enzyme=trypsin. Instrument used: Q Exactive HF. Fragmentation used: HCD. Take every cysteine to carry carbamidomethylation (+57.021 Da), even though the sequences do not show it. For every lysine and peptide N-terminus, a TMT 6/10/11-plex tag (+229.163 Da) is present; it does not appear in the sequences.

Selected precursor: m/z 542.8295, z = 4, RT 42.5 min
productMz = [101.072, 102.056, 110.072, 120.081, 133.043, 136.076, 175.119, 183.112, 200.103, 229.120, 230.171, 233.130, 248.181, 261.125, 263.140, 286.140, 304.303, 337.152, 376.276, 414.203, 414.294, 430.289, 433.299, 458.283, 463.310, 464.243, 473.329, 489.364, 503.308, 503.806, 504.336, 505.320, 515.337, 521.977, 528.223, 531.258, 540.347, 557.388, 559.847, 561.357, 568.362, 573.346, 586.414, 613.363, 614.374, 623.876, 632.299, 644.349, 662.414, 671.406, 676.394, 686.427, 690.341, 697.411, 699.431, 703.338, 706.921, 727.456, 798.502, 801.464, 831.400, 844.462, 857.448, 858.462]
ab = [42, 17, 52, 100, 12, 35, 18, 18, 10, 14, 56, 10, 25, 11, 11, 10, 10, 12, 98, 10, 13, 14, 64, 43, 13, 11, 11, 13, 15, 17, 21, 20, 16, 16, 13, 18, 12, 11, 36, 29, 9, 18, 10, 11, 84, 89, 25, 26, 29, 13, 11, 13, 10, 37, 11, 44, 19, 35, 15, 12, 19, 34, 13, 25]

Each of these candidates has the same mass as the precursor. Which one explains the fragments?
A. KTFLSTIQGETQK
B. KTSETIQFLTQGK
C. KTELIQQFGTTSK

(B)

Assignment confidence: high
Peaks accounted for:
376.276  y1
433.299  y2
561.357  y3
503.308  b5(2+)
559.847  b6(2+)
623.876  b7(2+)
697.411  b8(2+)
573.346  y8-H2O(2+)
101.072  immonium Q
102.056  immonium E
120.081  immonium F
230.171  intact tag
503.806  b5(2+) M+1